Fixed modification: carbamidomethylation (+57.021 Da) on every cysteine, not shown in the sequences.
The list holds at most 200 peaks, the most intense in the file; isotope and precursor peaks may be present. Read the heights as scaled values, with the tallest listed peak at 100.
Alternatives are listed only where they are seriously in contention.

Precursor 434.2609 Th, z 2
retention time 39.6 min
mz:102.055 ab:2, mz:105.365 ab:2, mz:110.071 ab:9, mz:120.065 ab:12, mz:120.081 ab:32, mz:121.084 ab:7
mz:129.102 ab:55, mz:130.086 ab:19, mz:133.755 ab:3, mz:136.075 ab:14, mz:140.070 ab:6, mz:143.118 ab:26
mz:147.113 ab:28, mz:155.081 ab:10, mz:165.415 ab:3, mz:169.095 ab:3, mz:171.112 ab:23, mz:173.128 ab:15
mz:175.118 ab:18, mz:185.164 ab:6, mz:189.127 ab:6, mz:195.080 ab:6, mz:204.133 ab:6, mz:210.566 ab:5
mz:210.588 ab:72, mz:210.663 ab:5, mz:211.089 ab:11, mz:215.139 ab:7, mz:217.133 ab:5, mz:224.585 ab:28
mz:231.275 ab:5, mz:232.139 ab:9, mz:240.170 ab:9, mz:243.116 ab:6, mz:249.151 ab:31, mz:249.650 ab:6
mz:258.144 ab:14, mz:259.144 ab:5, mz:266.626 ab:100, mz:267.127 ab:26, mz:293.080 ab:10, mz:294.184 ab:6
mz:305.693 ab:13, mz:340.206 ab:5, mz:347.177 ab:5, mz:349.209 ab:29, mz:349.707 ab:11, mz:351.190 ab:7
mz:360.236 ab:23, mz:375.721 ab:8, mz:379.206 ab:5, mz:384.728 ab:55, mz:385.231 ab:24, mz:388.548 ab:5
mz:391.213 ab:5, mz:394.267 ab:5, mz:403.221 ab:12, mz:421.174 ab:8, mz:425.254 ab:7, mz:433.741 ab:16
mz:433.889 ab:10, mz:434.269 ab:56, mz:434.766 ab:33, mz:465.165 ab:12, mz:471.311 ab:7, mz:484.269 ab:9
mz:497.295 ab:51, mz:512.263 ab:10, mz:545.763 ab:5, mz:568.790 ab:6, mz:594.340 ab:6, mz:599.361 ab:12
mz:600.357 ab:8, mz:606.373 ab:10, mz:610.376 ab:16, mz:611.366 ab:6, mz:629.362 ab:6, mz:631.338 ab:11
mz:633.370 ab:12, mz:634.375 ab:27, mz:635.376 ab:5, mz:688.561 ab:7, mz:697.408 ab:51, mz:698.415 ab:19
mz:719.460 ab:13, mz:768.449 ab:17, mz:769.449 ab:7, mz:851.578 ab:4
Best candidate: VASLHKGR, probability 99%
Mods: none; Elemental formula: C37H66N14O10; Neutral mass: 866.507 Da; Order not shown by the fragments: none
Identified fragments: y7^2 at 384.728, y6 at 697.408, y4 at 497.295, y4^2 at 249.151, y6^2 at 349.209, a2 at 143.118, y7^2 iso1 at 385.231, y3 at 360.236, b2 at 171.112, y6 iso1 at 698.415, y1 at 175.118, y7 at 768.449, y5 at 610.376, b3 at 258.144, y5^2 at 305.693, y6^2 iso1 at 349.707, immonium H at 110.071, y2 at 232.139, y7-18^2 at 375.721, precursor-18^2 at 425.254, y7 iso1 at 769.449, y4^2 iso1 at 249.650, y6-18^2 at 340.206

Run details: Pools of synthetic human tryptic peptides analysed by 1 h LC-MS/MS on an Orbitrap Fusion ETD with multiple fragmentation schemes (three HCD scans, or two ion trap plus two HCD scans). Experimental condition: run type: standard. Method used for fragmentation: HCD. Source: synthetic peptides.